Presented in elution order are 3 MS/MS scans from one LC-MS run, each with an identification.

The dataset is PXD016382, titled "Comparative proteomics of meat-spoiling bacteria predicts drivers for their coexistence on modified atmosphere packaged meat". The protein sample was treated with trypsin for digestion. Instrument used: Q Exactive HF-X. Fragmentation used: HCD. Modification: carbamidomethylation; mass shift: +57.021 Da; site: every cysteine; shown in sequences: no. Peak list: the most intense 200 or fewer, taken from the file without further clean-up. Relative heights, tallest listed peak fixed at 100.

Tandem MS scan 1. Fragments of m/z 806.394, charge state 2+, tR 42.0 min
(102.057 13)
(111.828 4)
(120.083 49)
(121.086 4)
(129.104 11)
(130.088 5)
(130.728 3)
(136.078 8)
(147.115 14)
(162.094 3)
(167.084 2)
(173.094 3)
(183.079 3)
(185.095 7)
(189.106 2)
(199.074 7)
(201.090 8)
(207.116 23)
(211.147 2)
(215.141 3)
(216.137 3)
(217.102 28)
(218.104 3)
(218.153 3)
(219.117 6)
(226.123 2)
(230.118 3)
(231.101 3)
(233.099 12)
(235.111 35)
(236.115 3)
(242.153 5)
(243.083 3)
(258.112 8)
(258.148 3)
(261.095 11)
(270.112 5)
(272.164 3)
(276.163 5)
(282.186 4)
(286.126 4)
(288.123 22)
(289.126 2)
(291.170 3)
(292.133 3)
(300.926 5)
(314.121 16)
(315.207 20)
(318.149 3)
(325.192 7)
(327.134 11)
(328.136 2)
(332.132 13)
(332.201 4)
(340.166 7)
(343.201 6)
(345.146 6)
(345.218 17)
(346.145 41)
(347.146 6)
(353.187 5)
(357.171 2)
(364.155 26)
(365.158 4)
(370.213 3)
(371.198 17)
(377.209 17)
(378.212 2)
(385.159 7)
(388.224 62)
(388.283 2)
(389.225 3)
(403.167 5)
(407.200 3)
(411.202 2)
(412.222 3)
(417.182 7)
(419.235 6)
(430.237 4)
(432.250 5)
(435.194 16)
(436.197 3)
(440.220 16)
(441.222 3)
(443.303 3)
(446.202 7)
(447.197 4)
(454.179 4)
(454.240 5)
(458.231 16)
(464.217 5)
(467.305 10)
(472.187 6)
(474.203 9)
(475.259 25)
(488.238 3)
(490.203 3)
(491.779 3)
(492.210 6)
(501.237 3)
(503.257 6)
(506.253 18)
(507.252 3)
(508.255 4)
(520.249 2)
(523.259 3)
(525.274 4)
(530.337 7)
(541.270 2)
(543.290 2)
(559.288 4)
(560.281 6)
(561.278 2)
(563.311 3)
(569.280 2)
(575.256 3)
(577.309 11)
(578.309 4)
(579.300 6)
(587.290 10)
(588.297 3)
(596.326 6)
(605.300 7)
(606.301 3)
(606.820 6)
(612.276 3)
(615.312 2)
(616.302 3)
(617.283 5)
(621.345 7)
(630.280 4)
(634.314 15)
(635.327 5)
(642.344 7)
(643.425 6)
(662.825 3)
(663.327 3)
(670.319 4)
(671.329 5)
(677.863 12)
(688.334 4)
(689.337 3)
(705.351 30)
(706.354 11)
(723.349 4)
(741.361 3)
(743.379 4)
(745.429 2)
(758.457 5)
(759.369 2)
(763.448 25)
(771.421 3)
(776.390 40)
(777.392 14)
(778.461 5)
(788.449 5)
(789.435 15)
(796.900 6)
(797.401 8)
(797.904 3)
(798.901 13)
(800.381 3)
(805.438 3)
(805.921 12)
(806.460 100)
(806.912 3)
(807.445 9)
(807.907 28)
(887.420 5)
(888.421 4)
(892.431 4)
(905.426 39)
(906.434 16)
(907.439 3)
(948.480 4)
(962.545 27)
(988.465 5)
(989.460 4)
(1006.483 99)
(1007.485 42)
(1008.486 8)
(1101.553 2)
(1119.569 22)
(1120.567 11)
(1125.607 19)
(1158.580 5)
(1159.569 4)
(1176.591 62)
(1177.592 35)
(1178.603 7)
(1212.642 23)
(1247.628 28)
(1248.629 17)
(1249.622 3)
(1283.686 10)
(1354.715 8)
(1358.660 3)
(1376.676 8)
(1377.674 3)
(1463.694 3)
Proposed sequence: FSEAGLTEAAQETEK isolated at M+1
Posterior probability: 0.99
PTMs: none
Intensity explained: 54%
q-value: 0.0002
Fragment ions:
* 102.057 = immonium E
* 120.083 = immonium F
* 121.086 = immonium F M+1
* 129.104 = y1-H2O
* 130.088 = y1-NH3
* 147.115 = y1
* 173.094 = int EA-CO
* 183.079 = int EA-H2O
* 201.090 = int EA
* 207.116 = a2
* 215.141 = int LT
* 217.102 = b2-H2O
* 218.104 = b2-H2O M+1
* 230.118 = int QE-CO
* 231.101 = int TE
* 235.111 = b2
* 236.115 = b2 M+1
* 242.153 = int AGL
* 258.112 = int QE
* 258.148 = y2-H2O
* 270.112 = int SEA-H2O
* 272.164 = int GLT
* 288.123 = int SEA
* 289.126 = int SEA M+1
* 343.201 = int AGLT
* 345.146 = int SEAG
* 346.145 = b3-H2O
* 347.146 = b3-H2O M+1
* 364.155 = b3
* 365.158 = b3 M+1
* 371.198 = int EAGL
* 377.209 = y3
* 378.212 = y3 M+1
* 407.200 = a4
* 417.182 = b4-H2O
* 435.194 = b4
* 436.197 = b4 M+1
* 474.203 = b5-H2O
* 488.238 = y4-H2O
* 506.253 = y4
* 507.252 = y4 M+1
* 577.309 = a6
* 578.309 = a6 M+1
* 587.290 = b6-H2O
* 588.297 = b6-H2O M+1
* 605.300 = b6
* 606.301 = b6 M+1
* 615.312 = y12-H2O²⁺
* 616.302 = y5-H2O
* 617.283 = y5-NH3
* 634.314 = y5
* 688.334 = b7-H2O
* 689.337 = b7-H2O M+1
* 705.351 = y6
* 706.354 = y6 M+1
* 723.349 = y14-H2O²⁺
* 759.369 = y7-NH3
* 776.390 = y7
* 777.392 = y7 M+1
* 887.420 = y8-H2O
* 888.421 = y8-H2O M+1
* 905.426 = y8
* 906.434 = y8 M+1
* 907.439 = y8 M+2
* 988.465 = y9-H2O
* 989.460 = y9-H2O M+1
* 1006.483 = y9
* 1007.485 = y9 M+1
* 1008.486 = y9 M+2
* 1101.553 = y10-H2O
* 1119.569 = y10
* 1120.567 = y10 M+1
* 1158.580 = y11-H2O
* 1159.569 = y11-NH3
* 1176.591 = y11
* 1177.592 = y11 M+1
* 1178.603 = y11 M+2
* 1247.628 = y12
* 1248.629 = y12 M+1
* 1249.622 = y12 M+2
* 1358.660 = y13-H2O
* 1376.676 = y13
* 1377.674 = y13 M+1
* 1463.694 = y14

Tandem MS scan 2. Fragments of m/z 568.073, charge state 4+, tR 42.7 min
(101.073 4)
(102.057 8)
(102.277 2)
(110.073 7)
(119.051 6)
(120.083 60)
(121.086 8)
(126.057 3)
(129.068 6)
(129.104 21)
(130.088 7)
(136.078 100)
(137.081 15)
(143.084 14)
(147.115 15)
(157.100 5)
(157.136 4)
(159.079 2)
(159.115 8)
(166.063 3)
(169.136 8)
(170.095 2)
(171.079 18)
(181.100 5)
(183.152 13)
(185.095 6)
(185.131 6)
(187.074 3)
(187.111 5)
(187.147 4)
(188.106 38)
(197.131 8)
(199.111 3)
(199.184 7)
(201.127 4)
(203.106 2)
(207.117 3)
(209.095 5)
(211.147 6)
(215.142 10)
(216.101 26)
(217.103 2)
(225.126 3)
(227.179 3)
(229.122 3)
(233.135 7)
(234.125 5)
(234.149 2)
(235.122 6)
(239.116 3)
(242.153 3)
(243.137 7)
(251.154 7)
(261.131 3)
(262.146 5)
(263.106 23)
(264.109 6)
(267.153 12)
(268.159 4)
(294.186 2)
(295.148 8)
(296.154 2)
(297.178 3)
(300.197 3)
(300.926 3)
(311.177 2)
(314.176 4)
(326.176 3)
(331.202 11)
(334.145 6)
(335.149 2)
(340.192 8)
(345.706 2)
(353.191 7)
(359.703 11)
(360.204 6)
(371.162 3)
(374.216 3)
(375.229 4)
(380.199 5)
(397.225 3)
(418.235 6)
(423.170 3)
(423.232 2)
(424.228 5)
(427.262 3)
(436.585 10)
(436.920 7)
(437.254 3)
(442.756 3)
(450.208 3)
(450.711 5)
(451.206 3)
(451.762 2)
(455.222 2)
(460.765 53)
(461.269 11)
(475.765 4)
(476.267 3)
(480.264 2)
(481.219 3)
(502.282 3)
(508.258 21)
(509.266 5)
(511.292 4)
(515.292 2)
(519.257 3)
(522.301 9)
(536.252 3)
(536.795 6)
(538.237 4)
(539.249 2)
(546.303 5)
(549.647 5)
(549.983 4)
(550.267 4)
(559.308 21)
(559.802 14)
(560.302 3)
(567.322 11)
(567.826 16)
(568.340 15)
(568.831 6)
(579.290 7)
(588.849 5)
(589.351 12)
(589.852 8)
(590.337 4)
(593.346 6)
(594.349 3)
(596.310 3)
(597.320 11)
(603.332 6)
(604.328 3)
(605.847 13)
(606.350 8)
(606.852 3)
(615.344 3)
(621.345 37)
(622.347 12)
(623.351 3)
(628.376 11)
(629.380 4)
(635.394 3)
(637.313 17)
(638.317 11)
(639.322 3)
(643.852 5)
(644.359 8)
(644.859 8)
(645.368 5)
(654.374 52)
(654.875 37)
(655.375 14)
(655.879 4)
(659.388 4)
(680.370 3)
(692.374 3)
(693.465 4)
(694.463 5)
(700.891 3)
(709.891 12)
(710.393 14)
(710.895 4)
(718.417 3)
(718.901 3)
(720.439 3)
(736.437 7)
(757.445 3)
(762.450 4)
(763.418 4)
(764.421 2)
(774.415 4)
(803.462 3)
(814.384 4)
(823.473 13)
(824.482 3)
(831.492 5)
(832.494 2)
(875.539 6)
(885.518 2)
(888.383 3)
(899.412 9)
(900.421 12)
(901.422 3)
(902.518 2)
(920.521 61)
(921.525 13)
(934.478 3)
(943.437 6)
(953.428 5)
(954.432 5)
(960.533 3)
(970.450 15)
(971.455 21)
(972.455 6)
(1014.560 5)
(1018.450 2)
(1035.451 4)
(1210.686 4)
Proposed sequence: IHEQLPIEPPVEEKPISPSK isolated at M+2
Posterior probability: 0.99
PTMs: none
Intensity explained: 29%
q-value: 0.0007
Fragment ions:
* 101.073 = immonium Q
* 102.057 = immonium E
* 110.073 = immonium H
* 129.104 = y1-H2O
* 130.088 = y1-NH3
* 147.115 = y1
* 157.100 = y3-H2O²⁺
* 234.149 = y2
* 251.154 = b2
* 294.186 = int PPV
* 311.177 = b5²⁺
* 314.176 = y3-NH3
* 326.176 = int PVE
* 331.202 = y3
* 340.192 = int PIE
* 359.703 = b6²⁺
* 360.204 = b6²⁺ M+1
* 380.199 = b3
* 418.235 = y4
* 423.232 = int EPPV
* 436.585 = y12³⁺
* 436.920 = y12³⁺ M+1
* 437.254 = y12³⁺ M+2
* 455.222 = int PVEE
* 480.264 = a4
* 508.258 = b4
* 509.266 = b4 M+1
* 549.647 = y15³⁺
* 549.983 = y15³⁺ M+1
* 593.346 = a5
* 594.349 = a5 M+1
* 603.332 = b5-H2O
* 605.847 = y11²⁺
* 606.350 = y11²⁺ M+1
* 606.852 = y11²⁺ M+2
* 621.345 = b5
* 622.347 = b5 M+1
* 623.351 = b5 M+2
* 628.376 = y6
* 629.380 = y6 M+1
* 654.374 = y12²⁺
* 654.875 = y12²⁺ M+1
* 655.375 = y12²⁺ M+2
* 655.879 = y12²⁺ M+3
* 680.370 = int PPVEEK
* 709.891 = y13-H2O²⁺
* 710.393 = y13-H2O²⁺ M+1
* 710.895 = y13-H2O²⁺ M+2
* 718.901 = y13²⁺
* 831.492 = b7
* 832.494 = b7 M+1
* 885.518 = y8
* 960.533 = b8
* 1014.560 = y9
* 1210.686 = y11

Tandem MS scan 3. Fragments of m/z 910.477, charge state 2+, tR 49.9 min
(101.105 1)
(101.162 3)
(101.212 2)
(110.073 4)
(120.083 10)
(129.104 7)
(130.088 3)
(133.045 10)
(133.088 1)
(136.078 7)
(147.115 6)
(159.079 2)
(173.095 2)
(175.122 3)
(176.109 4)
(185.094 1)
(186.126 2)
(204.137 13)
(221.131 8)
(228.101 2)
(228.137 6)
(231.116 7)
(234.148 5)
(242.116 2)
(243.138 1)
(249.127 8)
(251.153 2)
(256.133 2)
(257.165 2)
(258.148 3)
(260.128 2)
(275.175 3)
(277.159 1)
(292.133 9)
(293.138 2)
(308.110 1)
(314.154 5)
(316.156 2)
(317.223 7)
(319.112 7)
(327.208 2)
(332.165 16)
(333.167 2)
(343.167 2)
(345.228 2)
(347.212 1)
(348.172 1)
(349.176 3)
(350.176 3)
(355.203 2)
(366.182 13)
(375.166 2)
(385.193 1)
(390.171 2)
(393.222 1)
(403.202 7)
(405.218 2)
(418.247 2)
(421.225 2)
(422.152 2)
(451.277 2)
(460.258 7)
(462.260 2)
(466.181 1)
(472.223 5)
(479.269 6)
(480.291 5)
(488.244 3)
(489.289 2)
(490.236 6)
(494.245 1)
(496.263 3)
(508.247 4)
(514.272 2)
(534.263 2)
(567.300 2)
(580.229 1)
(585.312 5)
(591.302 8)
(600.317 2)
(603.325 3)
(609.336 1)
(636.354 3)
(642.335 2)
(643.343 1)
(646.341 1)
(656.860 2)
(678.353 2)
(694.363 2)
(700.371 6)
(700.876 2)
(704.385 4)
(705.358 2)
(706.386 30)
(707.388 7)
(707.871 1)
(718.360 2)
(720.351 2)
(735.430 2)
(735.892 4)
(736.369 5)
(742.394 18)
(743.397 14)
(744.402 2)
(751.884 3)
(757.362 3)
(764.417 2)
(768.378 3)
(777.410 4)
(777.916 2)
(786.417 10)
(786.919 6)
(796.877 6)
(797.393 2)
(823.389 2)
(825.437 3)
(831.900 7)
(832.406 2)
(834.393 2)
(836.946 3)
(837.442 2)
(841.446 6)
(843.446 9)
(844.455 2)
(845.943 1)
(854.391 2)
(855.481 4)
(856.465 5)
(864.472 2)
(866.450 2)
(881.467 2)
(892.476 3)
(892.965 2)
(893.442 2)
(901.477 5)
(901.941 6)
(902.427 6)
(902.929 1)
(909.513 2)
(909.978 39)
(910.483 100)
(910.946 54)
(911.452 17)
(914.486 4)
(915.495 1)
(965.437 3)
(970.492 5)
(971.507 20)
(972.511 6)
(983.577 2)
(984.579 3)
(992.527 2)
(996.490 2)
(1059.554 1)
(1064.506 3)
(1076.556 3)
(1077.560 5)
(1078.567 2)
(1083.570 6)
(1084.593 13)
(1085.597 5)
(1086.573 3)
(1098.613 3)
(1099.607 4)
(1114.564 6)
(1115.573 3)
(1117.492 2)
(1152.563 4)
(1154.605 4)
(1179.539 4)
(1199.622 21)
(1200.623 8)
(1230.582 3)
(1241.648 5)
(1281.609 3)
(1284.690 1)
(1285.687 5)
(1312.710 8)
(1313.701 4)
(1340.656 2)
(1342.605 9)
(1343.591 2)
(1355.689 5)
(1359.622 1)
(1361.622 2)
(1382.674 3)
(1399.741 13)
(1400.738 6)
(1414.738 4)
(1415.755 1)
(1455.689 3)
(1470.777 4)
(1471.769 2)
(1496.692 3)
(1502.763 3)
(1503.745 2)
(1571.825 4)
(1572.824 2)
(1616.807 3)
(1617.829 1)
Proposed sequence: FTTASIDLGAHPEYLGK
Posterior probability: 0.99
PTMs: none
Intensity explained: 37%
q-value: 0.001
Peptide ends: one end was not made by the enzyme
Fragment ions:
* 110.073 = immonium H
* 120.083 = immonium F
* 129.104 = y1-H2O
* 130.088 = y1-NH3
* 136.078 = immonium Y
* 147.115 = y1
* 159.079 = int AS
* 173.095 = int TA
* 186.126 = y2-H2O
* 204.137 = y2
* 221.131 = a2
* 231.116 = b2-H2O
* 242.116 = int TAS-H2O
* 249.127 = b2
* 260.128 = int TAS
* 277.159 = int YL
* 316.156 = int SID
* 317.223 = y3
* 332.165 = b3-H2O
* 333.167 = b3-H2O M+1
* 350.176 = b3
* 390.171 = int PEY
* 403.202 = b4-H2O
* 480.291 = y4
* 490.236 = b5-H2O
* 508.247 = b5
* 600.317 = y11²⁺
* 603.325 = b6-H2O
* 609.336 = y5
* 656.860 = y12²⁺
* 700.371 = y13²⁺
* 700.876 = y13²⁺ M+1
* 706.386 = y6
* 707.388 = y6 M+1
* 735.892 = y14²⁺
* 777.410 = y15-H2O²⁺
* 777.916 = y15-H2O²⁺ M+1
* 786.417 = y15²⁺
* 786.919 = y15²⁺ M+1
* 825.437 = y7-H2O
* 836.946 = y16²⁺
* 837.442 = y16²⁺ M+1
* 843.446 = y7
* 844.455 = y7 M+1
* 901.477 = prec-H2O²⁺
* 914.486 = y8
* 915.495 = y8 M+1
* 971.507 = y9
* 972.511 = y9 M+1
* 1084.593 = y10
* 1085.597 = y10 M+1
* 1086.573 = a11
* 1114.564 = b11
* 1115.573 = b11 M+1
* 1199.622 = y11
* 1200.623 = y11 M+1
* 1312.710 = y12
* 1340.656 = b13
* 1399.741 = y13
* 1400.738 = y13 M+1
* 1470.777 = y14
* 1471.769 = y14 M+1
* 1503.745 = b14
* 1571.825 = y15
* 1572.824 = y15 M+1
* 1616.807 = b15